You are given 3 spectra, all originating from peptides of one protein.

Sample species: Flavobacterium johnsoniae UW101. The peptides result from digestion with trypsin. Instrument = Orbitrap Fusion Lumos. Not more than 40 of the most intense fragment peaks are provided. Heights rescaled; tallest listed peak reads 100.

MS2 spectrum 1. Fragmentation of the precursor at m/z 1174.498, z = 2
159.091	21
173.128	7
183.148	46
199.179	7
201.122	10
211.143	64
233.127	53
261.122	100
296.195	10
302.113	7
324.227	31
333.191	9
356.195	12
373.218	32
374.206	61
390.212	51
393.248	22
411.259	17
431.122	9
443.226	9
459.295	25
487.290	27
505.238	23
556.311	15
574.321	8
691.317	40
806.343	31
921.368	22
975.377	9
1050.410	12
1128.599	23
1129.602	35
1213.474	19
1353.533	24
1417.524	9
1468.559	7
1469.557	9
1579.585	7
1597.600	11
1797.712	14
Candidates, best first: {"YPIISIEDGM(ox)YEDDWDGWK": "99%"}
Fragment annotation: [(159.09, "Imm-W"), (173.13, "int. IS-CO"), (183.15, "int. PI-CO"), (201.12, "int. IS"), (211.14, "int. PI"), (233.13, "a2"), (261.12, "b2"), (302.11, "int. DW"), (324.23, "int. PII"), (333.19, "y2"), (356.20, "b3-H2O"), (374.21, "b3"), (390.21, "y3"), (411.26, "int. PIIS"), (459.30, "a4"), (487.29, "b4"), (505.24, "y4"), (556.31, "b5-H2O"), (574.32, "b5"), (691.32, "y5"), (806.34, "y6"), (921.37, "y7"), (1050.41, "y8"), (1213.47, "y9"), (1353.53, "y11-CH4SO"), (1417.52, "y11"), (1468.56, "y12-CH4SO"), (1469.56, "y12-CH4SO isotope"), (1597.60, "y13-CH4SO"), (1797.71, "y15-CH4SO")]

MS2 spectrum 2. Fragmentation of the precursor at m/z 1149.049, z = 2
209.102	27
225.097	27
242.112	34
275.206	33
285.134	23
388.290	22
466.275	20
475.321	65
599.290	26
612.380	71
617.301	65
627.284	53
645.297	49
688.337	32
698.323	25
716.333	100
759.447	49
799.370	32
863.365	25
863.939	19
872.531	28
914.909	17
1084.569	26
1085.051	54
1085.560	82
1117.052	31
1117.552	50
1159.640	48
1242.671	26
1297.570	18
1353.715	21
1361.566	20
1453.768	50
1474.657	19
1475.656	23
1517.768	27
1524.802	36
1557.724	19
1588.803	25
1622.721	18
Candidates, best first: {"ATSFTHAM(ox)QM(ox)GTEIFHSLKK": "99%"}
Fragment annotation: [(209.10, "int. HA"), (225.10, "int. HS"), (242.11, "b3-H2O"), (275.21, "y2"), (285.13, "int. FH"), (388.29, "y3"), (466.28, "int. HSLK"), (475.32, "y4"), (612.38, "y5"), (617.30, "a6"), (627.28, "b6-H2O"), (645.30, "b6"), (688.34, "a7"), (698.32, "b7-H2O"), (716.33, "b7"), (759.45, "y6"), (799.37, "b8-CH4SO"), (863.37, "b8"), (872.53, "y7"), (1117.05, "precursor-CH4SO 2+"), (1117.55, "precursor-CH4SO 2+ isotope"), (1159.64, "y10"), (1242.67, "y11-CH4SO"), (1361.57, "b13-CH4SO"), (1474.66, "b14-CH4SO"), (1475.66, "b14-CH4SO isotope"), (1517.77, "y13-CH4SO"), (1588.80, "y14-CH4SO")]

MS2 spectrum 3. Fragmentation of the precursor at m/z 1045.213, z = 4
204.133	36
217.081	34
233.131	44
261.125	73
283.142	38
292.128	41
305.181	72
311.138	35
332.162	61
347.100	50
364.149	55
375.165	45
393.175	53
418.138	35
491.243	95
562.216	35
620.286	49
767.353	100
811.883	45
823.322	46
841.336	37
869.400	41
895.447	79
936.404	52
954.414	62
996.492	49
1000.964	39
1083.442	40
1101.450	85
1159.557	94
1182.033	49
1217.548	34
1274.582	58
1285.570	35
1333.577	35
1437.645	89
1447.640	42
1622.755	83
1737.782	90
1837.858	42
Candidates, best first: {"AGYTFGDEIM(ox)IALDC(cam)AASEFYVDGKYDYTKFEGETGK": "99%"}
Fragment annotation: [(204.13, "y2"), (217.08, "int. SE"), (233.13, "int. IM(ox)-CO"), (261.13, "int. IM(ox)"), (283.14, "int. FY-CO"), (292.13, "b3"), (305.18, "y3"), (311.14, "int. FY"), (332.16, "int. M(ox)IA"), (347.10, "int. DC(cam)A"), (364.15, "int. SEF"), (375.17, "b4-H2O"), (393.18, "b4"), (418.14, "int. DC(cam)AA"), (491.24, "y5"), (620.29, "y6"), (767.35, "y7"), (811.88, "y14 2+"), (823.32, "b8-H2O"), (841.34, "b8"), (869.40, "y15 2+"), (895.45, "y8"), (936.40, "b9-H2O"), (954.41, "b9"), (996.49, "y9"), (1083.44, "b10-H2O"), (1101.45, "b10"), (1159.56, "y10"), (1182.03, "y20 2+"), (1217.55, "y21 2+"), (1274.58, "y11"), (1285.57, "b12"), (1437.65, "y12"), (1622.76, "y14"), (1737.78, "y15")]

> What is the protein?
Enolase (eno, A5FN12).

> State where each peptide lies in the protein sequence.
ATSFTHAMQMGTEIFHSLKK (171-190), AGYTFGDEIMIALDCAASEFYVDGKYDYTKFEGETGK (229-265), YPIISIEDGMYEDDWDGWK (283-301).

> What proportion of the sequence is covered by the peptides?
Residues covered: 76; residues in the protein: 430; coverage: 18%.